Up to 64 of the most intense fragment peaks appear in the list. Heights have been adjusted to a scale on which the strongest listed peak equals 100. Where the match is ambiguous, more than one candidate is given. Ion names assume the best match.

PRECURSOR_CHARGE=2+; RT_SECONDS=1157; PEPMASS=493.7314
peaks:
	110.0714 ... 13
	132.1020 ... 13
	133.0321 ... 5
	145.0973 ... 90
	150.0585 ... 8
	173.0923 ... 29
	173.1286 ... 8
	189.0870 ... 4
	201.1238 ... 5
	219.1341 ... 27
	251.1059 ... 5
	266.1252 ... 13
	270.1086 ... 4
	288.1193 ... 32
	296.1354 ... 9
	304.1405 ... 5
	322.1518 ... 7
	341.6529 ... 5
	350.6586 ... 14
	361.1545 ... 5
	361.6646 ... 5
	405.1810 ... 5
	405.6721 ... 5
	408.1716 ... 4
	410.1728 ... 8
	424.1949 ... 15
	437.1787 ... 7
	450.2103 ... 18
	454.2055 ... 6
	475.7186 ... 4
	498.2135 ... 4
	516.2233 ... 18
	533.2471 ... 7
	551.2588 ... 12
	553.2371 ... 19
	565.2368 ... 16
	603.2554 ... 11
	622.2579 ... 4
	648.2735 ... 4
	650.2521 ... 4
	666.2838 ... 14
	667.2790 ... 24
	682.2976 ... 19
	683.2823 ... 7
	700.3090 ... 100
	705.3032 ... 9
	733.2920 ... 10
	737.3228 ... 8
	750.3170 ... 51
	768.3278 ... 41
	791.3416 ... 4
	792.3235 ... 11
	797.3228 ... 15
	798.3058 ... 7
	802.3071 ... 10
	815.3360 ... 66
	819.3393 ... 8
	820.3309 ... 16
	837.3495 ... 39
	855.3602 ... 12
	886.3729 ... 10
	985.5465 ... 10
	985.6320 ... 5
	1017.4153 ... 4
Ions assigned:
y1 +L 132.1020
y2 +S 219.1341
y8++ 450.2103
b3 +SAH 296.1354
b4 +Q 424.1949
b5 +E 553.2371
b6 +N 667.2790
b7 +T 768.3278
b8 +S 855.3602
y2-H2O 201.1238
b6-NH3 650.2521
b7-H2O 750.3170
b8-H2O 837.3495
imm H 110.0714
Leading candidate: SAHQENTSL [confident, 99%]
PTMs: none; Elemental formula: C39H63N13O17; Theoretical neutral mass: 985.4465 Da; Share of listed intensity explained: 30%; Bonds covered: 7 of 8; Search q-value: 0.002; Protein match: Transcription factor Ovo-like 2 (OVOL2, Q9BRP0); Organism: Homo sapiens
Probable co-eluting peptide: TADPSHQTM, 2+, precursor 494.21. Ions: y1 150.0585, b2 173.0923, y2 251.1059, b3 288.1193, y4 516.2233, y5 603.2554, y6 700.3090, b7 737.3228, y7 815.3360, y8 886.3729

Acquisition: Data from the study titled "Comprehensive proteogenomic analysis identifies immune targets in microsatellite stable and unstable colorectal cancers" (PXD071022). The sample was prepared from Homo sapiens. HLA class I immunopeptidomics of primary colorectal tumours was combined with matched RNA-seq. The aim was to find tumour-associated and aberrantly expressed tumour-specific antigens, and to test whether microsatellite-stable tumours are antigen poor compared with microsatellite-unstable ones. Each tumour gave one immunoprecipitation, injected twice. The peptides were not produced by a protease digestion step. Instrument: Orbitrap Ascend.